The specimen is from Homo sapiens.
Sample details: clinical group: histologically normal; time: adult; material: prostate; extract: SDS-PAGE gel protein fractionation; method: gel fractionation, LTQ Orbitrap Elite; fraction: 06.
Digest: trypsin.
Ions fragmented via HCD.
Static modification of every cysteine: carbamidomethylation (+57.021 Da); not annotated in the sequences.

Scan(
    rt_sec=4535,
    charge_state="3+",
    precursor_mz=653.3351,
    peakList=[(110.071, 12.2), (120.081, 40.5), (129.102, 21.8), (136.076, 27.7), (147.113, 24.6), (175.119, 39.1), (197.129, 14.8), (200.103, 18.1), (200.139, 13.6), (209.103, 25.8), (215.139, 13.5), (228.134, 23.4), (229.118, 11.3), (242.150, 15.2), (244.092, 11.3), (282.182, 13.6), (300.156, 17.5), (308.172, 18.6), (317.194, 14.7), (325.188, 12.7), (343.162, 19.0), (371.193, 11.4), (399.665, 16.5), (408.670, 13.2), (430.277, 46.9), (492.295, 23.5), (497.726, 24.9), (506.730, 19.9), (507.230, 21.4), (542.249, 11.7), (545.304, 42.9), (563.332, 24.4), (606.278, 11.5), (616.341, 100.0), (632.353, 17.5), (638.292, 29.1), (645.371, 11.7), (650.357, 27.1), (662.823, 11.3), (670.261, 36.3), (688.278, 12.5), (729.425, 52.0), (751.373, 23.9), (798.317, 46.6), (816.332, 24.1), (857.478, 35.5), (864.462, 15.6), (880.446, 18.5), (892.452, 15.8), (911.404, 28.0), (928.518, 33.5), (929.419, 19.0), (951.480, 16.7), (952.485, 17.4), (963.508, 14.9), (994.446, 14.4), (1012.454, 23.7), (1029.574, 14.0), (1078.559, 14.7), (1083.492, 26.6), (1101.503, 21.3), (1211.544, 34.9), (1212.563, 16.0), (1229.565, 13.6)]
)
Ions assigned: y1 +R 175.12; y3 +AA 317.19; y4 +L 430.28; y5 +D 545.30; y6 +A 616.34; y7 +L 729.43; y8 +Q 857.48; y9 +A 928.52; y10 +T 1029.57; b5 688.28; b6 +Q 816.33; b6^2+ 408.67; b7 +L 929.42; b9 +TA 1101.50; b10 +Q 1229.57; b16^2+ 892.45; y6-NH3^2+ 300.16; b5-H2O 670.26; b6-H2O 798.32; b6-H2O^2+ 399.67; b7-H2O 911.40; b8-H2O 1012.45; b8-H2O^2+ 506.73; b8-NH3^2+ 507.23; b9-H2O 1083.49; b9-H2O^2+ 542.25; b10-H2O 1211.54; b10-H2O^2+ 606.28; b11-H2O^2+ 662.82; internal-LT-H2O 197.13; internal-AQ 200.10; internal-LT 215.14; internal-DL 229.12; internal-QL 242.15; internal-DQ 244.09; internal-VDQ 343.16; internal-ADLA 371.19
Peptide: [Acetyl]-CDRVDQLTAQLADLAAR 0.90
Modifications: acetylation on the N-terminus
Precursor error: +7.5 ppm
Share of listed intensity explained: 63%
Backbone bonds with an ion: 11 of 16
Source protein: Vinculin (VCL, P18206)
Location: 545-561
Precursor neutral mass: 1956.983 Da